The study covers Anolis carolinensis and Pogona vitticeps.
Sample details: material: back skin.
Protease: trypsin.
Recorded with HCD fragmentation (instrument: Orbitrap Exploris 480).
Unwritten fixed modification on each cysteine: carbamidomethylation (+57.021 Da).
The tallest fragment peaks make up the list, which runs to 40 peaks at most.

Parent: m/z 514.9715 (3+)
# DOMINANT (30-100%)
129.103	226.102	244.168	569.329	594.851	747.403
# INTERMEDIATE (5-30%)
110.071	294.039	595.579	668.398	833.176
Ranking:
  KPEPPPTKVPEVPK (0.90)
Modified residues: none
Monoisotopic mass: 1541.8817 Da
Precursor error: +7.1 ppm
Taxon: Pogona vitticeps
Peak annotations:
ion	m/z
y2	244.168
y5	569.329
y6	668.398
y11^2+	594.851
b7	747.403
y1-H2O	129.103